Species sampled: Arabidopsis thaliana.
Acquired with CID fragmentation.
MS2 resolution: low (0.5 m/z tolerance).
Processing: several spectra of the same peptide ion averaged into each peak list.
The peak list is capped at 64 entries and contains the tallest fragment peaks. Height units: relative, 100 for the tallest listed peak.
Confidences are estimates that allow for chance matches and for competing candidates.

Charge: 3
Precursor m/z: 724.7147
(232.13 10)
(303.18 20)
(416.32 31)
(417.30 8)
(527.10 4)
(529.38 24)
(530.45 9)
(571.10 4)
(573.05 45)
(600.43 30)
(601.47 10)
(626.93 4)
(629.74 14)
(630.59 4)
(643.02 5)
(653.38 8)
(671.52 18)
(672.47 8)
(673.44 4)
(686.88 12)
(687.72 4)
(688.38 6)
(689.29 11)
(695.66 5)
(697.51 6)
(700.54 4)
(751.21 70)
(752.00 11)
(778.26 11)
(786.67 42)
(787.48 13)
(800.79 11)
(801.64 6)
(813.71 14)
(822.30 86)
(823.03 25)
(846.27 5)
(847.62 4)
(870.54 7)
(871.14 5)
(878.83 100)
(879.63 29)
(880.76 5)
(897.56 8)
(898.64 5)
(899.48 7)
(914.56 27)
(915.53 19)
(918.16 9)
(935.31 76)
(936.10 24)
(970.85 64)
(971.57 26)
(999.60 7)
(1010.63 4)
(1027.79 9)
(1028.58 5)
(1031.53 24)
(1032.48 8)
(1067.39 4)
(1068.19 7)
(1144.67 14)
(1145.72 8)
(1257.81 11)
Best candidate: TPGFSGADLANLLN[Deamidated]EAAILAGR, probability 0.90; or TPGFSGADLAN[Deamidated]LLNEAAILAGR, probability 0.10
PTMs: deamidation on N14 | Chemical formula: C95H154N26O32 | Theoretical neutral mass: 2171.1222 Da | Explained intensity: 74% | Bonds covered: 11 of 21
Matched peaks under the best match:
232.13	y2
303.18	y3
416.32	y4
529.38	y5
600.43	y6
671.52	y7
915.53	y9
1031.53	b11
1144.67	b12
573.05	b12 2+
1257.81	b13
629.74	b13 2+
686.88	b14 2+
751.21	b15 2+
786.67	b16 2+
822.30	b17 2+
878.83	b18 2+
935.31	b19 2+
970.85	b20 2+
999.60	b21 2+
653.38	y7-H2O
897.56	y9-H2O
1010.63	y10-H2O
899.48	b10-H2O
778.26	y15 2+ or b16-H2O 2+
813.71	y16 2+ or b17-H2O 2+
417.30	y4 13C
530.45	y5 13C
601.47	y6 13C
672.47	y7 13C
898.64	y9-H2O 13C
1032.48	b11 13C
1145.72	b12 13C